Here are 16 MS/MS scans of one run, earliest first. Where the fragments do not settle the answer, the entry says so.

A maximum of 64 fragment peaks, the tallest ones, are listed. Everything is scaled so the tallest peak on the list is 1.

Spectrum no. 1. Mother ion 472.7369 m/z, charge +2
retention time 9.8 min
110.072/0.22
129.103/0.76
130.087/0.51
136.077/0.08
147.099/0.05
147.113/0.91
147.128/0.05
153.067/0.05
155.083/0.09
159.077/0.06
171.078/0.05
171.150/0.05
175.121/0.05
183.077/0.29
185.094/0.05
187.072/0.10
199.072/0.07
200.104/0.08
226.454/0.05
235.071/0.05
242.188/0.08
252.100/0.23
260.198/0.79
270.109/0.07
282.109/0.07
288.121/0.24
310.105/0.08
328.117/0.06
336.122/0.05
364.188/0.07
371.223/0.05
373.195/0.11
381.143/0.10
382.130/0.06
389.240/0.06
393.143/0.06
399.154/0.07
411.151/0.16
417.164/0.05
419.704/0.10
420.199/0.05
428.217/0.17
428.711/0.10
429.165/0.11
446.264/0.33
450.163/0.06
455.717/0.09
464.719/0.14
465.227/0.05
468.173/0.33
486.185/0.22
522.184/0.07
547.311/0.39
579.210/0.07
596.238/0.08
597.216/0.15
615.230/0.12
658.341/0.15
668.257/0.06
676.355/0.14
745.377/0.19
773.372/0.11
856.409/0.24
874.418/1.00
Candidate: S(-h2o)QAETGEIK [45%]; SQAE(-h2o)TGEIK [20%]
The site of the modification is ambiguous.
Neutral mass: 943.459 Da
Peak identities (best match): y1-H2O+ at 129.103 | y1-NH3+ at 130.087 | y1+ at 147.113 | y2-H2O+ at 242.188 | b3-NH3+ at 252.100 | y2+ at 260.198 | int(ETG-H2O) at 270.109 | int(ETG) at 288.121 | b4-NH3+ at 381.143 | y3+ at 389.240 | int(ETGE) at 417.164 | y4+ at 446.264 | y5+ at 547.311 | y6-H2O+ at 658.341 | b7-NH3+ at 668.257 | y6+ at 676.355

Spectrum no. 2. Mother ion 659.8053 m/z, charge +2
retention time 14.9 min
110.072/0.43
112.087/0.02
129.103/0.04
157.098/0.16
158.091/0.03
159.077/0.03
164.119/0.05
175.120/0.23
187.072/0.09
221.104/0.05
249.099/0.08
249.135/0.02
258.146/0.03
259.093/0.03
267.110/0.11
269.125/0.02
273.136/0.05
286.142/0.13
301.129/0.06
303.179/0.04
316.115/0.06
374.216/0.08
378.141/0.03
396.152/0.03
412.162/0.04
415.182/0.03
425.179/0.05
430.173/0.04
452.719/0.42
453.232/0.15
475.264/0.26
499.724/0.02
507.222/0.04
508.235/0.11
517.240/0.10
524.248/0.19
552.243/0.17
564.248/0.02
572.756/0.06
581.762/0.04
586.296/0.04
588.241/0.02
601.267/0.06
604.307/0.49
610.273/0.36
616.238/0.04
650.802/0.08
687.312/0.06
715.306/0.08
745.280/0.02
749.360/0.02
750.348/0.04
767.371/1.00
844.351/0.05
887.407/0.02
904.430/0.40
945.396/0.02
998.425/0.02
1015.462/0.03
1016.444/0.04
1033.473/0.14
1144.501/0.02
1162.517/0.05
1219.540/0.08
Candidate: VGEEHYETAQR [99%]
Mods: none | Precursor mass error: +0.8 ppm | Matched intensity: 93% | Neutral mass: 1317.596 Da | Order not fixed by the main ion series: none
Peak identities: imm H at 110.072 | imm R-NH3 at 112.087 | a2+ at 129.103 | b2+ at 157.098 | y1-NH3+ at 158.091 | int(GE-CO) at 159.077 | y1+ at 175.120 | int(GE) at 187.072 | int(EH-H2O) at 249.099 | a3+ at 258.146 | int(EE) at 259.093 | int(EH) at 267.110 | int(HY-CO) at 273.136 | b3+ at 286.142 | int(HY) at 301.129 | y2+ at 303.179 | int(GEE) at 316.115 | y3+ at 374.216 | int(EEH-H2O) at 378.141 | int(EEH) at 396.152 | int(EHY-H2O) at 412.162 | b4+ at 415.182 | int(EHY) at 430.173 | y7++ at 452.719 | y4+ at 475.264 | y8-H2O++ at 508.235 | y8++ at 517.240 | a5+ at 524.248 | b5+ at 552.243 | b10++ at 572.756 | y9++ at 581.762 | y5-H2O+ at 586.296 | y10-H2O++ at 601.267 | y5+ at 604.307 | y10++ at 610.273 | prec-H2O++ at 650.802 | a6+ at 687.312 | b6+ at 715.306 | y6-H2O+ at 749.360 | y6-NH3+ at 750.348 | y6+ at 767.371 | b7+ at 844.351 | y7-NH3+ at 887.407 | y7+ at 904.430 | b8+ at 945.396 | b9-H2O+ at 998.425 | y8-H2O+ at 1015.462 | b9+ at 1016.444 | y8+ at 1033.473 | b10+ at 1144.501 | y9+ at 1162.517 | y10+ at 1219.540

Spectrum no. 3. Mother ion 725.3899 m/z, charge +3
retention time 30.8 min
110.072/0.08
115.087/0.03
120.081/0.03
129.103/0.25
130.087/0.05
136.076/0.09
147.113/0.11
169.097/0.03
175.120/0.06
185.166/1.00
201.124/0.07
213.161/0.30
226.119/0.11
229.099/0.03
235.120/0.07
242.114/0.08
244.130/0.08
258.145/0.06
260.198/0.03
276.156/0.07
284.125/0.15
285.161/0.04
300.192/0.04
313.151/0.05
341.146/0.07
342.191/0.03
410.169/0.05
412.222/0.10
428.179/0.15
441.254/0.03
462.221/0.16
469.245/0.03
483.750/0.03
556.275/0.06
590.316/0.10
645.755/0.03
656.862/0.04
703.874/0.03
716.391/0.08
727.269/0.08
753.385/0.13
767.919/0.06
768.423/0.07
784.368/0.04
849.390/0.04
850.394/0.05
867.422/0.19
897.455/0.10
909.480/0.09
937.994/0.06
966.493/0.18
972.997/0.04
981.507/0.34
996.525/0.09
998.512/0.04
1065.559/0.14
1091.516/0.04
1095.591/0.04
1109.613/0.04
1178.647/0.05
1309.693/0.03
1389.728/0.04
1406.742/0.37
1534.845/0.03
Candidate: not identified
Neutral mass: 2173.148 Da

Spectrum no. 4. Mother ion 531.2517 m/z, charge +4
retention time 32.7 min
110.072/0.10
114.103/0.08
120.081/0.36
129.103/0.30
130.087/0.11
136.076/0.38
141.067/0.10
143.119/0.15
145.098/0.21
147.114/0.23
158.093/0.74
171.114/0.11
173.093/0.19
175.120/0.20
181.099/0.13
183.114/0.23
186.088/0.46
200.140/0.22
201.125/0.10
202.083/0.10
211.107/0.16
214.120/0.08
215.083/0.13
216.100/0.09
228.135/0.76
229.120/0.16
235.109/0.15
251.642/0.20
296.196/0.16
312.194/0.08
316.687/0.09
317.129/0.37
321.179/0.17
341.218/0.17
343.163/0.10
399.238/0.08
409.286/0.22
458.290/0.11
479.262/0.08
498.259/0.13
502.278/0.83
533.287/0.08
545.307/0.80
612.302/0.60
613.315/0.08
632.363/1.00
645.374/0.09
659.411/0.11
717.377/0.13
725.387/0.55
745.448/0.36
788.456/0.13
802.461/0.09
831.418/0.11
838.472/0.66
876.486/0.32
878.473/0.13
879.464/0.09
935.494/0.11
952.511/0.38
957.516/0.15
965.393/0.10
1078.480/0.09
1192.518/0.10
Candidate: GGLDFTKDDENVNSQPVMR [40%]
Neutral mass: 2120.978 Da
Peak identities: imm F at 120.081 | y1-NH3+ at 158.093 | y1+ at 175.120 | a3+ at 200.140 | b3+ at 228.135 | y4++ at 251.642 | b4+ at 343.163 | y4+ at 502.278 | y5-NH3+ at 613.315 | y6+ at 717.377 | y7+ at 831.418 | b10+ at 1078.480 | b11+ at 1192.518

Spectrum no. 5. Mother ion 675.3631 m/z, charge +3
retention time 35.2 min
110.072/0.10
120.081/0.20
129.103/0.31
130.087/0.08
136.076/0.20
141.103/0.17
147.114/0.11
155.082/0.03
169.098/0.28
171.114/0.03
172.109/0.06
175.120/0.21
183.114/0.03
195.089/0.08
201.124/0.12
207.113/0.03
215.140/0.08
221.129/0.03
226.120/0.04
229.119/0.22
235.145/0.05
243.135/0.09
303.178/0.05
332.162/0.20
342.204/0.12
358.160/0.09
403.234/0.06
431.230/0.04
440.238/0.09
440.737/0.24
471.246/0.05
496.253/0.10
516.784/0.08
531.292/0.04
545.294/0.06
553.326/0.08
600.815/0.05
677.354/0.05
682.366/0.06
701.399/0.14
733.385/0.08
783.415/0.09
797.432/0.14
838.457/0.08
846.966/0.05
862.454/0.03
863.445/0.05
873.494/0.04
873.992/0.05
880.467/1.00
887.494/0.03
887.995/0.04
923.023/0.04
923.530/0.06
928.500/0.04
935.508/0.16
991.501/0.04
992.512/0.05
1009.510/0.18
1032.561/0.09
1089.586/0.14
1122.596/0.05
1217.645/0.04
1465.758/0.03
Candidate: PAYVKTFQGPPHGIQVER [99%]
Mods: none | Precursor mass error: +1.7 ppm | Matched intensity: 47% | Neutral mass: 2023.067 Da | Order not fixed by the main ion series: P1-A2, T6-F7, G13-I14, V16-E17
Peak identities: imm H at 110.072 | imm F at 120.081 | imm Y at 136.076 | a2+ at 141.103 | int(GP) at 155.082 | b2+ at 169.098 | int(GI) at 171.114 | y1+ at 175.120 | int(HG) at 195.089 | int(VE-CO) at 201.124 | int(VE) at 229.119 | b3+ at 332.162 | y3+ at 403.234 | b4+ at 431.230 | y9++ at 516.784 | y4+ at 531.292 | b10++ at 545.294 | y11-NH3++ at 600.815 | y6+ at 701.399 | y13++ at 733.385 | y14++ at 797.432 | y7+ at 838.457 | y15++ at 846.966 | y16++ at 928.500 | b8+ at 935.508 | y9+ at 1032.561 | b10+ at 1089.586 | y11+ at 1217.645 | y13+ at 1465.758

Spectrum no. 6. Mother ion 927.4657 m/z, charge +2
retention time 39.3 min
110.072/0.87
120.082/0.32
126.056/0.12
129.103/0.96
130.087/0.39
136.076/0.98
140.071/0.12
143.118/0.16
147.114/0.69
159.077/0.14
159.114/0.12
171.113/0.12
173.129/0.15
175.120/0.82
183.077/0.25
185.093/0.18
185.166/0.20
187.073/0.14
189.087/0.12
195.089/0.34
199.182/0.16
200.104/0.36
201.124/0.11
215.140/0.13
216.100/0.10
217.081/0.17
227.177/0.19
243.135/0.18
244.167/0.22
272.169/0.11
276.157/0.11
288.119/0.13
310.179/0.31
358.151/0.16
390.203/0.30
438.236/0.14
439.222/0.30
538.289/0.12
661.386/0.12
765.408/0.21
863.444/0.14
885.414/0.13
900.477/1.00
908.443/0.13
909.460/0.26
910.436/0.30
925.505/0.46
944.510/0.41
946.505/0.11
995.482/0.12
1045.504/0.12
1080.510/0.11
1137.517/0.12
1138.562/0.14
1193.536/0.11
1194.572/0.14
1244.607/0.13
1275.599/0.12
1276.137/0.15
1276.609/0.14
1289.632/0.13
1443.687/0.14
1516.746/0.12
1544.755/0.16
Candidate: ILMFRPADGNETAGAYK [90%]
Mods: none | Precursor mass error: +1.4 ppm | Matched intensity: 36% | Neutral mass: 1852.917 Da | Order not fixed by the main ion series: M3-R5, P6-D8, G9-E11, T12-A13, G14-A15
Peak identities: imm F at 120.082 | y1-H2O+ at 129.103 | y1-NH3+ at 130.087 | imm Y at 136.076 | y1+ at 147.114 | a2+ at 199.182 | int(AGA) at 200.104 | b2+ at 227.177 | y2+ at 310.179 | y4+ at 438.236 | b5+ at 661.386 | y9+ at 910.436 | b8+ at 944.510 | y12+ at 1193.536 | b11+ at 1244.607 | b15+ at 1544.755

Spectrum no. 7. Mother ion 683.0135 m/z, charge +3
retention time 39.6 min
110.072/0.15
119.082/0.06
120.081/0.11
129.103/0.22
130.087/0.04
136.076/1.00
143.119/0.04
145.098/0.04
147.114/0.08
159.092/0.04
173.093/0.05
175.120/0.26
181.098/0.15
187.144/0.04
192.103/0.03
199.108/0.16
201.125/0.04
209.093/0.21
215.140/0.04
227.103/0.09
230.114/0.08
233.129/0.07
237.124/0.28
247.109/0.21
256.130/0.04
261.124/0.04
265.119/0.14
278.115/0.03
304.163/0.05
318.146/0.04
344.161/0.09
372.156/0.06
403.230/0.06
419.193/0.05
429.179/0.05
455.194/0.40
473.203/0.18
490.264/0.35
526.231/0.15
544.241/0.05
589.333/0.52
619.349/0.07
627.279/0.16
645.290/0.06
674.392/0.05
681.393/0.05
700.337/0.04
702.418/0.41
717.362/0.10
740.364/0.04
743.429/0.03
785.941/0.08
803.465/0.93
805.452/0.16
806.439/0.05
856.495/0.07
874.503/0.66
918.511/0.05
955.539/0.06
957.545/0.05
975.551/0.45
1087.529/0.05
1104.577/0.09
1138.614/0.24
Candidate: KTMEINPEN(deam)AIMEELRK [40%]
Neutral mass: 2046.019 Da
Peak identities: y1-H2O+ at 129.103 | y1-NH3+ at 130.087 | y1+ at 147.114 | b3++ at 181.098 | b3-NH3+ at 344.161 | b4-NH3+ at 473.203 | y5+ at 674.392 | b6-NH3+ at 700.337 | b6+ at 717.362 | y7+ at 918.511 | y9+ at 1104.577

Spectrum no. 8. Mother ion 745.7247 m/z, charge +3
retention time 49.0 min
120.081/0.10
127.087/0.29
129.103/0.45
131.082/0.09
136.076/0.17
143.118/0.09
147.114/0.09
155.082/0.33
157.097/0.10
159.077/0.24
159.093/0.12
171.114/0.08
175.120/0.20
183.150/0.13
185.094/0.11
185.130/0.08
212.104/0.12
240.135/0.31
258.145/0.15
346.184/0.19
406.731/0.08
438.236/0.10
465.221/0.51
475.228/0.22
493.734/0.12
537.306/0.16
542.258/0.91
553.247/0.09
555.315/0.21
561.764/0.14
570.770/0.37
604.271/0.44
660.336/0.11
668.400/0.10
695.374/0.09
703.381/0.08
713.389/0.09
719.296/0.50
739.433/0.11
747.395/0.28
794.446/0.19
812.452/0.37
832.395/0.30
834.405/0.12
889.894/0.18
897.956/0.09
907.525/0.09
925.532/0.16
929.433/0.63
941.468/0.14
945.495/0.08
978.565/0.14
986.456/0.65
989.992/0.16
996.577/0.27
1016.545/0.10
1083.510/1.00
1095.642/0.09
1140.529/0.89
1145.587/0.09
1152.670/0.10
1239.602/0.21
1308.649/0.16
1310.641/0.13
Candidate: no peptide assigned
Neutral mass: 2234.152 Da

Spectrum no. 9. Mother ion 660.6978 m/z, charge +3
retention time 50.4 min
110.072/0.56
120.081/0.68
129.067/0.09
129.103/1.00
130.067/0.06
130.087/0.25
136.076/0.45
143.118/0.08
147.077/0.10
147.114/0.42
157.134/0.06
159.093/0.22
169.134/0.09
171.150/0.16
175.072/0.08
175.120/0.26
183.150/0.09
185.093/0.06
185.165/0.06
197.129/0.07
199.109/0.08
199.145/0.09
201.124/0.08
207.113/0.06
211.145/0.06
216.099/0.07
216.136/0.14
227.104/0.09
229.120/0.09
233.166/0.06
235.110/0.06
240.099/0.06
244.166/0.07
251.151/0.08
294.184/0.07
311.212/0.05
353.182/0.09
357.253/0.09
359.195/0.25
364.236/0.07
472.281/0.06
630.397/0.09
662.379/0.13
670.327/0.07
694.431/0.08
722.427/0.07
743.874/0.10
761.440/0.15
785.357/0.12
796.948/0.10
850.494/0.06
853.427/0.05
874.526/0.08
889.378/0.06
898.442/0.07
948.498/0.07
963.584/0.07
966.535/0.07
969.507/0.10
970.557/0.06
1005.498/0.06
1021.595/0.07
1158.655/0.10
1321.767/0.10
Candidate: SKLDSQPELFIHIIPN(deam)K [85%]
Mods: deamidation on N16 | Precursor mass error: -0.6 ppm | Matched intensity: 44% | Neutral mass: 1979.072 Da | Order not fixed by the main ion series: S1-K2, L3-Q6, P7-I11, H12-I13, P15-N16
Peak identities: imm H at 110.072 | imm F at 120.081 | y1-H2O+ at 129.103 | y1-NH3+ at 130.087 | y1+ at 147.114 | b2-NH3+ at 199.109 | b2+ at 216.136 | b3-H2O+ at 311.212 | y3+ at 359.195 | int(IHI) at 364.236 | y4+ at 472.281 | y6+ at 722.427 | y11+ at 1321.767

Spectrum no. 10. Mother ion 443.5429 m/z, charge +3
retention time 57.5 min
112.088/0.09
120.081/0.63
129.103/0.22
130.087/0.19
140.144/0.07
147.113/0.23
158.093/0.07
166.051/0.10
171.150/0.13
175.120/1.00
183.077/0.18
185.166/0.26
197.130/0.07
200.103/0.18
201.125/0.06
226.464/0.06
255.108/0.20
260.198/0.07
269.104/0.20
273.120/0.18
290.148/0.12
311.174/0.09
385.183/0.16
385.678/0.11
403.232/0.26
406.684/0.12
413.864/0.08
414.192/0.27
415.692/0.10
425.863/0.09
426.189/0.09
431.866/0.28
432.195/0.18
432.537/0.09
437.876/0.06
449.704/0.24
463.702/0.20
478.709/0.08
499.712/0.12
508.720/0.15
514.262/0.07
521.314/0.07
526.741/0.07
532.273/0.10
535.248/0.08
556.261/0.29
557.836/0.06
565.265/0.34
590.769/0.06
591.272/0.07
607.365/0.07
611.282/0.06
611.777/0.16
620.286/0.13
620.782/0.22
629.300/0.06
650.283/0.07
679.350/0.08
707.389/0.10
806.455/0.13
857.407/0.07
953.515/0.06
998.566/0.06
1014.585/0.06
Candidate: AQLGEIFELDR with a calcium ion in place of two protons (+37.947 Da); the site is not settled [90%]
Neutral mass: 1327.607 Da
Peak identities: imm R-NH3 at 112.088 | imm F at 120.081 | y1-NH3+ at 158.093 | y1+ at 175.120 | b2-NH3+ at 183.077 | b2+ at 200.103 | y2-NH3+ at 273.120 | y2+ at 290.148 | y3+ at 403.232 | prec-NH3+++ at 437.876 | y8-H2O++ at 499.712 | y8++ at 508.720 | y4-H2O+ at 514.262 | y4+ at 532.273 | y9-H2O++ at 556.261 | y9++ at 565.265 | y10-H2O++ at 620.286 | y10-NH3++ at 620.782 | y10++ at 629.300 | b6+ at 650.283 | y5+ at 679.350

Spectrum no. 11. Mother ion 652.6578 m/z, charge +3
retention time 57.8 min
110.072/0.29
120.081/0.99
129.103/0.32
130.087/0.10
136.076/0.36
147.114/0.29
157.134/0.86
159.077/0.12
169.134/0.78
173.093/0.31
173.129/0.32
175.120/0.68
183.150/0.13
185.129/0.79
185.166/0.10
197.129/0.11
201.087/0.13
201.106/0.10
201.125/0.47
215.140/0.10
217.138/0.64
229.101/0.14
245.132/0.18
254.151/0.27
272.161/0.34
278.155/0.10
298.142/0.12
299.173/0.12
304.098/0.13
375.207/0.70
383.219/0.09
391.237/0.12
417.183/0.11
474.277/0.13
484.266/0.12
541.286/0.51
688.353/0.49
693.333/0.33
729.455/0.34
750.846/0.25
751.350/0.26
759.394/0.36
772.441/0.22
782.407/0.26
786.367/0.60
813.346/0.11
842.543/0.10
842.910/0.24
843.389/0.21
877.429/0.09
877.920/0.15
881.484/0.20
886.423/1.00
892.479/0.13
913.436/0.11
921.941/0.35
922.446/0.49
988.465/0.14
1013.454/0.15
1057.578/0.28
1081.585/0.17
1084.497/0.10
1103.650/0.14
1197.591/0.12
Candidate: LASLADLYVNDAFGTAHR and a sodium ion in place of a proton (+21.982 Da), position not fixed by the fragments [90%]
Neutral mass: 1954.952 Da
Peak identities: imm H at 110.072 | imm F at 120.081 | imm Y at 136.076 | a2+ at 157.134 | int(AS) at 159.077 | int(TA) at 173.093 | int(SL-CO) at 173.129 | y1+ at 175.120 | b2+ at 185.129 | int(SL) at 201.125 | b3-H2O+ at 254.151 | b3+ at 272.161 | y3+ at 383.219 | y4+ at 484.266 | y5+ at 541.286 | y6+ at 688.353 | y13++ at 750.846 | y13++ M+1 at 751.350 | y7+ at 759.394 | y14++ at 786.367 | y15++ at 842.910 | y16-H2O++ at 877.429 | y16-NH3++ at 877.920 | y16++ at 886.423 | y17-NH3++ at 913.436 | y17++ at 921.941 | y17++ M+1 at 922.446 | y9+ at 988.465 | b11+ at 1197.591

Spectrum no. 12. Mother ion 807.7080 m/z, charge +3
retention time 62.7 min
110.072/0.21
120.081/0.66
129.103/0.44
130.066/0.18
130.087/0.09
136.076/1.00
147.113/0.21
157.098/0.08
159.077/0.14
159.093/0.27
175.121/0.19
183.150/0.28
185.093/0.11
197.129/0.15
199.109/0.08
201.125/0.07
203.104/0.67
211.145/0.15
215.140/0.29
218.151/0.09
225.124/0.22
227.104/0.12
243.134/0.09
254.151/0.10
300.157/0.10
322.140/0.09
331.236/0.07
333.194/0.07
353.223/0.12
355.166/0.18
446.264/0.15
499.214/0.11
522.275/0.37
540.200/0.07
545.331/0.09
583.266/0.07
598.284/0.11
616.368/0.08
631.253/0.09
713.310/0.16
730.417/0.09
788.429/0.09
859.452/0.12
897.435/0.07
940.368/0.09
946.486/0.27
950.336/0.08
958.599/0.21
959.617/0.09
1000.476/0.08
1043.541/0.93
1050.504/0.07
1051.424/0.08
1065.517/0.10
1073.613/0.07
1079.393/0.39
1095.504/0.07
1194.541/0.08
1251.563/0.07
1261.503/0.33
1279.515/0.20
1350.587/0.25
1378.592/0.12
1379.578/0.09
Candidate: TGYTGEDGFEISVPSENAVDLAK with a sodium ion in place of a proton (+21.982 Da); the site is not settled [90%]
Neutral mass: 2420.102 Da
Peak identities: imm F at 120.081 | y1-H2O+ at 129.103 | y1-NH3+ at 130.087 | imm Y at 136.076 | y1+ at 147.113 | int(PS-CO) at 157.098 | b2+ at 159.077 | int(PS) at 185.093 | int(VP) at 197.129 | y2-NH3+ at 201.125 | int(EI-CO) at 215.140 | y2+ at 218.151 | int(EI-H2O) at 225.124 | int(EI) at 243.134 | int(DLA) at 300.157 | b3+ at 322.140 | y3+ at 331.236 | y4+ at 446.264 | int(PSENA) at 499.214 | y10++ at 522.275 | y5+ at 545.331 | int(PSENAV) at 598.284 | y6+ at 616.368 | y7+ at 730.417 | y8+ at 859.452 | y9+ at 946.486 | y10+ at 1043.541 | y20++ at 1050.504 | b10+ at 1079.393 | b12-H2O+ at 1261.503 | b12+ at 1279.515 | a13+ at 1350.587 | b13+ at 1378.592

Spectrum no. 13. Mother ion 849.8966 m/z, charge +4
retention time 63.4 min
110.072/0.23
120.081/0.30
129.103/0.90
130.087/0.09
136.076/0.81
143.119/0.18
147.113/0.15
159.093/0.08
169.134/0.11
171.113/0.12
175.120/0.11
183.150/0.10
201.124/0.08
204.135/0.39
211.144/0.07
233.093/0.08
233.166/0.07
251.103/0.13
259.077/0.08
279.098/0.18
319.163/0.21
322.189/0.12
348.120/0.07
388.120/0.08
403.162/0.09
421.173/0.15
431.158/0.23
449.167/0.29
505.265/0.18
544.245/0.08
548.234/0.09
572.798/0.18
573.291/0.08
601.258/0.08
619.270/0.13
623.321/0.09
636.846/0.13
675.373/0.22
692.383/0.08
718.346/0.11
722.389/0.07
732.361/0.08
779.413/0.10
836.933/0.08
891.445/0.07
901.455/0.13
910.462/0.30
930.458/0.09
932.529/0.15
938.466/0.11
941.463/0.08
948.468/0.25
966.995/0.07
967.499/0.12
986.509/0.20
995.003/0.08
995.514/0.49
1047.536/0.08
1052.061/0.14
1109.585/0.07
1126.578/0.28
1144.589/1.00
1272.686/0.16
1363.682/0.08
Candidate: EM(ox)EEVEGQTEEVIFDHLHSTAFQYSPLGR with an M+2 precursor [60%]
Neutral mass: 3395.557 Da (M+2 peak)
Peak identities: imm H at 110.072 | imm F at 120.081 | imm Y at 136.076 | y1+ at 175.120 | b2-H2O+ at 259.077 | b3-H2O+ at 388.120 | y6+ at 692.383 | y16++ at 938.466 | y8+ at 967.499 | y17-NH3++ at 986.509 | y17++ at 995.003 | y12+ at 1363.682

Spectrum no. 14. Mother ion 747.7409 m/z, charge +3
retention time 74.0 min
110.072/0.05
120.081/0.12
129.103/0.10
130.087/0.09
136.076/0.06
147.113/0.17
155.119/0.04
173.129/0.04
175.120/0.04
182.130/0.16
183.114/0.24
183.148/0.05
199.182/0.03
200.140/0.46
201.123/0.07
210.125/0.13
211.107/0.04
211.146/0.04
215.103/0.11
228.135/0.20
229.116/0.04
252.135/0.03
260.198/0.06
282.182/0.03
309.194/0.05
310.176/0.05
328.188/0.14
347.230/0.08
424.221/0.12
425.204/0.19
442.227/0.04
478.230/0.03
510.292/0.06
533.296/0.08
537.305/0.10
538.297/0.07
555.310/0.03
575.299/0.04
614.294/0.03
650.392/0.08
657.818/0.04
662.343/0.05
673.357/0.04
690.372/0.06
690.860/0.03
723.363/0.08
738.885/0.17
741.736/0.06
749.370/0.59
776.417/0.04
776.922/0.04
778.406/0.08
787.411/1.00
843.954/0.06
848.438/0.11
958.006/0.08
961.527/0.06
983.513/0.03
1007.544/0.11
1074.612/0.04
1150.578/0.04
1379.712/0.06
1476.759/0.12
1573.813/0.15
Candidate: QVVDIIPPGPELLVSEGESIK with a sodium ion in place of a proton (+21.982 Da); the site is not settled [90%]
Neutral mass: 2240.201 Da
Peak identities: y1-H2O+ at 129.103 | y1-NH3+ at 130.087 | y1+ at 147.113 | int(SI-CO) at 173.129 | int(SI-H2O) at 183.114 | int(IP-CO) at 183.148 | a2+ at 200.140 | int(SI) at 201.123 | b2-H2O+ at 210.125 | b2-NH3+ at 211.107 | int(IP) at 211.146 | int(VD) at 215.103 | b2+ at 228.135 | int(PPG) at 252.135 | y2+ at 260.198 | b3-H2O+ at 309.194 | b3-NH3+ at 310.176 | int(VDI) at 328.188 | y3+ at 347.230 | b4-H2O+ at 424.221 | b4-NH3+ at 425.204 | b4+ at 442.227 | y5+ at 533.296 | b5-H2O+ at 537.305 | b5+ at 555.310 | b6-H2O+ at 650.392 | y6+ at 662.343 | y14++ at 738.885 | prec-H2O+++ at 741.736 | y7+ at 749.370 | y15-H2O++ at 778.406 | y15++ at 787.411 | y16++ at 843.954 | y8+ at 848.438 | y18++ at 958.006 | y9+ at 961.527 | y19++ at 1007.544 | y10+ at 1074.612 | b11-NH3+ at 1150.578 | y13+ at 1379.712 | y14+ at 1476.759 | y15+ at 1573.813

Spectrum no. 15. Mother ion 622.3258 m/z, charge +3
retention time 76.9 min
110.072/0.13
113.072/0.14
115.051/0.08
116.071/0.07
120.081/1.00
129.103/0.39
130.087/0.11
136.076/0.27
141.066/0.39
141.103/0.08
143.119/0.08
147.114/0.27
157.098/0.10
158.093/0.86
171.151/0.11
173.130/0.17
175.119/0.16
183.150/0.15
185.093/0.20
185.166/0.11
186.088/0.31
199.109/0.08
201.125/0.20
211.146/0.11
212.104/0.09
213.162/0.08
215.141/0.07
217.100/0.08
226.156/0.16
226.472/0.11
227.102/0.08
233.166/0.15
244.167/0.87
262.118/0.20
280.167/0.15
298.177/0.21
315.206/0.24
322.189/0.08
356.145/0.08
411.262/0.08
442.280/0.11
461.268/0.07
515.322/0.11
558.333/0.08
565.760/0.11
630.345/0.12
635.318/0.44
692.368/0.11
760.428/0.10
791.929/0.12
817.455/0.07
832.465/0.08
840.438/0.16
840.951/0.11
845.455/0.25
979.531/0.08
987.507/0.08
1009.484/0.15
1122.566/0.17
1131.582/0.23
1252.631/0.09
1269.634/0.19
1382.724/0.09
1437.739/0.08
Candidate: NAPSIIFIDEIDSIAPK plus a sodium ion in place of a proton (+21.982 Da), site not determined [45%]; NAPSIIFIDELDSIAPK with a sodium ion in place of a proton (+21.982 Da) (unlocalised) [45%]
These differ only by I and L, which have the same mass.
Neutral mass: 1863.956 Da
Peak identities (best match): imm F at 120.081 | y1-H2O+ at 129.103 | y1-NH3+ at 130.087 | y1+ at 147.114 | int(PS-CO) at 157.098 | a2+ at 158.093 | int(SI-CO) at 173.130 | int(PS) at 185.093 | b2+ at 186.088 | int(SI) at 201.125 | y2-H2O+ at 226.156 | y2+ at 244.167 | y3-NH3+ at 298.177 | y3+ at 315.206 | y4-NH3+ at 411.262 | y5+ at 515.322 | int(PSIIF) at 558.333 | y6+ at 630.345 | y11++ at 635.318 | y14++ at 791.929 | y15++ at 840.438 | y9+ at 1009.484 | b10+ at 1122.566 | y11-NH3+ at 1252.631 | y11+ at 1269.634 | y12+ at 1382.724

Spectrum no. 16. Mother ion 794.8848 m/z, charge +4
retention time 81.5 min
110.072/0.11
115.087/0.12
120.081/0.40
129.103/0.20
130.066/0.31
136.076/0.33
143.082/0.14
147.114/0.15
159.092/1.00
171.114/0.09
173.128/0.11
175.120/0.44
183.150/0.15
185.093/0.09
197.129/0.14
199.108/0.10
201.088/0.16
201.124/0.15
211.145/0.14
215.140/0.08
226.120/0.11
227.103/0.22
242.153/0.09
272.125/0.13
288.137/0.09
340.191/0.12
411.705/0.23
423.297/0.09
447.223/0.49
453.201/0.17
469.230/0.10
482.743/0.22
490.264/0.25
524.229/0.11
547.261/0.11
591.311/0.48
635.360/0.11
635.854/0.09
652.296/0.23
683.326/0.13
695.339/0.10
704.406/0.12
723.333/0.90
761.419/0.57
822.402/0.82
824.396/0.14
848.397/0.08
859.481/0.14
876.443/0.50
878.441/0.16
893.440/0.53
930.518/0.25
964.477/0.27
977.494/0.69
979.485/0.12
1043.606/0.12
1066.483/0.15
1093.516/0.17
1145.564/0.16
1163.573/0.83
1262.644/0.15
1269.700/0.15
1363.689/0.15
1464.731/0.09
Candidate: PPEEAGAAVAAESSTGTWTTVWTDGLTSLDR [99%]
Mods: none | Precursor mass error: +4.9 ppm | Matched intensity: 66% | Neutral mass: 3175.510 Da | Order not fixed by the main ion series: P1-E4, A5-A7, S13-W18, G25-L26, S28-D30
Peak identities: int(AA-CO) at 115.087 | int(AA) at 143.082 | imm W at 159.092 | int(AV) at 171.114 | int(TV-CO) at 173.128 | y1+ at 175.120 | int(LT-H2O) at 197.129 | int(PE-CO) at 199.108 | int(EA) at 201.088 | int(TV) at 201.124 | int(LT) at 215.140 | int(PE) at 227.103 | int(AAV) at 242.153 | int(AAE) at 272.125 | int(TW) at 288.137 | b4+ at 453.201 | y4+ at 490.264 | y5+ at 591.311 | b7+ at 652.296 | a8+ at 695.339 | b8+ at 723.333 | y7+ at 761.419 | b9+ at 822.402 | y8+ at 876.443 | b10+ at 893.440 | b11+ at 964.477 | y9+ at 977.494 | b12+ at 1093.516 | y10-H2O+ at 1145.564 | y10+ at 1163.573 | y11+ at 1262.644 | y12+ at 1363.689 | y13+ at 1464.731

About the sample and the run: The peptides come from proteins digested with trypsin. Fragmentation = HCD.